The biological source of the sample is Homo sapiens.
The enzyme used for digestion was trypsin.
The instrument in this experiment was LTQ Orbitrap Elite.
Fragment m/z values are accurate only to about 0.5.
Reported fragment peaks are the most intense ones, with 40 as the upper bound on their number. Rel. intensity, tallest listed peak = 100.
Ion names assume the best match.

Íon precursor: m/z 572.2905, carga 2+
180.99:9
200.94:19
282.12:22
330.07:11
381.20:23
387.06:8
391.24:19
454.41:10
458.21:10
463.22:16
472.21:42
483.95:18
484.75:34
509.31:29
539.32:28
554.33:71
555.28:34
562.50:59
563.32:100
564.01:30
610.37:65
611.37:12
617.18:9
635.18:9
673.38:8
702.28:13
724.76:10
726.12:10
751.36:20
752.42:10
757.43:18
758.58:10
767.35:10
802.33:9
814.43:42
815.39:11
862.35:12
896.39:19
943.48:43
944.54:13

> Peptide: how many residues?
The peptide is 10 residues long.

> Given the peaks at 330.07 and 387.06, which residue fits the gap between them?
The interval measures 56.99 and matches glycine (G), residue mass 57.02.

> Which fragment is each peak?
y1 +R[Label:13C(6)]: 180.99
y2 +T: 282.12
y3 +V: 381.20
y4 +Q: 509.31
y5 +T: 610.37
y6 +F: 757.43
y7 +G: 814.43
y8 +E: 943.48
y8++: 472.21
b2 +AE: 200.94
b3 +E: 330.07
b4 +G: 387.06
b6 +FT: 635.18
b8 +QV: 862.35
b6-H2O: 617.18
precursor-H2O++: 563.32
y5 isotope: 611.37
y6 isotope: 758.58
y7 isotope: 815.39
y8 isotope: 944.54

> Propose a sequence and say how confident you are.
#1 AEEGFTQVTR[Label:13C(6)], probability 0.99